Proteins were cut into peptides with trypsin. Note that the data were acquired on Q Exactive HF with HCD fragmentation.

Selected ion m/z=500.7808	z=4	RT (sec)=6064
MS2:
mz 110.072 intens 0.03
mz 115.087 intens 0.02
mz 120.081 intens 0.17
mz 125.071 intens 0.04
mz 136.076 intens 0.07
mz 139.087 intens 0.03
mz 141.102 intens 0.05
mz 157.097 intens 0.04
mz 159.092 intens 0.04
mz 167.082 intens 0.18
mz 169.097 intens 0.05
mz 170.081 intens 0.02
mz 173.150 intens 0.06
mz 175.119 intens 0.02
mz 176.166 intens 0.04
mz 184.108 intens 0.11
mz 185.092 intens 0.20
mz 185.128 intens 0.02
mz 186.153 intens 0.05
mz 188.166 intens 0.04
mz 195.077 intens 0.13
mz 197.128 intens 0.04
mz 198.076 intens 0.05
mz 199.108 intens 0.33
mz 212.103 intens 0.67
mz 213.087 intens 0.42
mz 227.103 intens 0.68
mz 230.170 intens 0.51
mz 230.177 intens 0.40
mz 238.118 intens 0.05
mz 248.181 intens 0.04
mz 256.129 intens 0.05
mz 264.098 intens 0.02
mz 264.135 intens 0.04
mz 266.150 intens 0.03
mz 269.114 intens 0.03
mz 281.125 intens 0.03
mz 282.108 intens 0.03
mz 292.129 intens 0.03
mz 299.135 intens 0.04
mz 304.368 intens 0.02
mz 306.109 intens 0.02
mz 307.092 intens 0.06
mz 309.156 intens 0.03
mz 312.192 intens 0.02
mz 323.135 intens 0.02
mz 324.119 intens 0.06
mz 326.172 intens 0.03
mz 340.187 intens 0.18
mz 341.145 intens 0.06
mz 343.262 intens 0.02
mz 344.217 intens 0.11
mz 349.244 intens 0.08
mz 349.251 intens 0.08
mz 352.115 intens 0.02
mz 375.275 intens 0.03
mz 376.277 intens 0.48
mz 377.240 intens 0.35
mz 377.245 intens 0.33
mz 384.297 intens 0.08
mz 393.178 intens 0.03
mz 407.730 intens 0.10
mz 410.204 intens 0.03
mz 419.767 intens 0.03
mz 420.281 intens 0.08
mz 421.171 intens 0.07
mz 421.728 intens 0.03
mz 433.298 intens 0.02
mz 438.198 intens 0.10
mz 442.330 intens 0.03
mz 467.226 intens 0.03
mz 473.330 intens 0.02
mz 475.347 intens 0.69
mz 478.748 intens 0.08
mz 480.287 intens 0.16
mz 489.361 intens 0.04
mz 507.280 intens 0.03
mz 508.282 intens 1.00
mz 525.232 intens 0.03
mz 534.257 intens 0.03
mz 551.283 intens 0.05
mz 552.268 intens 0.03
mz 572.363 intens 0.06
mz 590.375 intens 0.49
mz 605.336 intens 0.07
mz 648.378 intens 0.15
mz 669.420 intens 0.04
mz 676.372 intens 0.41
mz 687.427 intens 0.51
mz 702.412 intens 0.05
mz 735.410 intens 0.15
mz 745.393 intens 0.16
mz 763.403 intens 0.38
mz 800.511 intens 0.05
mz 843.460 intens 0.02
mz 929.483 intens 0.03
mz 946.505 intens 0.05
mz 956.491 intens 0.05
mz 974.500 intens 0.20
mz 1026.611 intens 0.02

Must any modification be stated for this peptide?
Yes; a TMT 6/10/11-plex tag on the N-terminus and a TMT 6/10/11-plex tag on K14.

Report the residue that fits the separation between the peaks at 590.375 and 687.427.
Difference 97.052, in line with proline (P) (residue mass 97.053).

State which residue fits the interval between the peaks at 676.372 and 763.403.
The gap amounts to 87.031; the matching residue is serine (S) at residue mass 87.032.

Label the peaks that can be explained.
376.277 [y1 +K[TMT6plex]] | 475.347 [y2 +V] | 590.375 [y3 +D] | 687.427 [y4 +P] | 344.217 [y4++] | 800.511 [y5 +L] | 1026.611 [y7 +PE] | 377.240 [b1 +[TMT6plex]-F] | 508.282 [b2 +M] | 605.336 [b3 +P] | 676.372 [b4 +A] | 763.403 [b5 +S] | 974.500 [b7 +PN] | 572.363 [y3-H2O] | 669.420 [y4-H2O] | 745.393 [b5-H2O] | 956.491 [b7-H2O] | 349.244 [a1] | 480.287 [a2] | 648.378 [a4] | 735.410 [a5] | 946.505 [a7] | 141.102 [internal PA-CO] | 157.097 [internal SP-CO] | 167.082 [internal SP-H2O] | 169.097 [internal PA] | 184.108 [internal PN-CO] | 185.092 [internal SP] | 199.108 [internal PE-CO] | 212.103 [internal PN] | 213.087 [internal PD] | 227.103 [internal PE] | 238.118 [internal PAS-H2O] | 256.129 [internal PAS] | 281.125 [internal SPN-H2O] | 299.135 [internal SPN] | 309.156 [internal PNP] | 323.135 [internal NPE-H2O] | 326.172 [internal LPD] | 340.187 [internal PEL] | 341.145 [internal NPE] | 438.198 [internal PNPE] | 467.226 [internal PASPN] | 551.283 [internal PNPEL] | 552.268 [internal PELPD] | 120.081 [imm F] | 230.170 [whole tag]

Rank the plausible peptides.
* [TMT6plex]-FMPASPNPELPDVK[TMT6plex] [almost certain, 99%]

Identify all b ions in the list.
b1, b2, b3, b4, b5 and b7.

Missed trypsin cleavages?
It has none.

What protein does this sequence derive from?
Vitamin D-binding protein (GC, Q3MHN5, Bos taurus), residues 313 to 326.